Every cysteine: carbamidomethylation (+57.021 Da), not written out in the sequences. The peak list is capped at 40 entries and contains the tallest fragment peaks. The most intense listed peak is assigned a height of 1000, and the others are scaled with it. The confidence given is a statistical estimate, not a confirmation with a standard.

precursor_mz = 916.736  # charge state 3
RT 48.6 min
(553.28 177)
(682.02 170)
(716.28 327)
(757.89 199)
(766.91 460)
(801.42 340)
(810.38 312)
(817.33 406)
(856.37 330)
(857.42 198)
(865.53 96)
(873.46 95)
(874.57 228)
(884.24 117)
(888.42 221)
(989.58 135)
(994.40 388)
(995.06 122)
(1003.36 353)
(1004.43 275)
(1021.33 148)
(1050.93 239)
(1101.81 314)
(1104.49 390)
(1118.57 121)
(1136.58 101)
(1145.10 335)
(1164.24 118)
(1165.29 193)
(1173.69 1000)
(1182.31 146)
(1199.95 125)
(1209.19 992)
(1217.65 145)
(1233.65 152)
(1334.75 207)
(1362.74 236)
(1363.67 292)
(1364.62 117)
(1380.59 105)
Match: not identified
Measured neutral mass: 2747.186 Da

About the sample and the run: The study covers Mus musculus and Rattus norvegicus. Conditions of this sample: material: brain membrane fraction; treatment: affinity purification with anti-XKR6; method: Orbitrap Elite, CID top10. Digestion enzyme: trypsin. Expect fragment mass errors of up to 0.5 m/z.